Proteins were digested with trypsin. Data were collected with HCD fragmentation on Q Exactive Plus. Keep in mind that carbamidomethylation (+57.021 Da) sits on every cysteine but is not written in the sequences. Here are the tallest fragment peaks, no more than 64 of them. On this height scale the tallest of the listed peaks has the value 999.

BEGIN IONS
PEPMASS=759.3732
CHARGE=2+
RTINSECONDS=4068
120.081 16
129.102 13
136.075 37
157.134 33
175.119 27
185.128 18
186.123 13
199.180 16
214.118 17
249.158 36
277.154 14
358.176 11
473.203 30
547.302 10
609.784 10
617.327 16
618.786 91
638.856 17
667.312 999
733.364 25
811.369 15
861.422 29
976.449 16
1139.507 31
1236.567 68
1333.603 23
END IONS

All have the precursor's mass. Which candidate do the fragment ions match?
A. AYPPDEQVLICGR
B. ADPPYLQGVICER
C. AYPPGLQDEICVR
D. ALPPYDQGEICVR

D
Matched b and y ions by option: 1 for A, 3 for B, 2 for C and 10 for D.

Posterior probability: 99%
Ion assignments: 667.312 y11^2, 618.786 y10^2, 1236.567 y10, 136.075 immonium Y, 157.134 a2, 1139.507 y9, 473.203 PPYD internal, 861.422 y7, 175.119 y1, 733.364 y6, 185.128 b2, 976.449 y8, 358.176 PPY internal, 547.302 y4, 609.784 y10-H2O^2